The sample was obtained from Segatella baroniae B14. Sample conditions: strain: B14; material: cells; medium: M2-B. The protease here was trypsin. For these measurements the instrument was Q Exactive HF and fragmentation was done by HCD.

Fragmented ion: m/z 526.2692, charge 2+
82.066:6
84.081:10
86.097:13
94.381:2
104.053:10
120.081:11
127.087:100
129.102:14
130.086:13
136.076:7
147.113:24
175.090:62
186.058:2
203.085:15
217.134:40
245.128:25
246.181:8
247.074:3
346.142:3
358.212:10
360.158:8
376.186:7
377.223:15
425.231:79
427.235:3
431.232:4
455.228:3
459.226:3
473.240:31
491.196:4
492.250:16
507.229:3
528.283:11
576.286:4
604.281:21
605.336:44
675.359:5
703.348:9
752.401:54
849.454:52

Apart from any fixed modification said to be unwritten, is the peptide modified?
None to report.

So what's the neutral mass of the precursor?
1050.524 Da = 2 × (m/z − 1.00728).

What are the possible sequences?
AMPFLDMVK
Assignment confidence: 0.99

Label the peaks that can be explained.
y1 +K 147.113; y2 +V 246.181; y3 +M 377.223; y4 +D 492.250; y5 +L 605.336; y6 +F 752.401; y7 +P 849.454; y7^2 425.231; b2 +AM 203.085; y1-H2O 129.102; y1-NH3 130.086; a2 175.090; internal PF-CO 217.134; internal PF 245.128; internal DM 247.074; internal DMV 346.142; internal PFL 358.212; internal LDM 360.158; internal FLD 376.186; internal LDMV 459.226; internal PFLD 473.240; internal FLDM 507.229; internal PFLDM 604.281; internal PFLDMV 703.348; Imm-K-NH3 84.081; Imm-L/I 86.097; Imm-M 104.053; Imm-F 120.081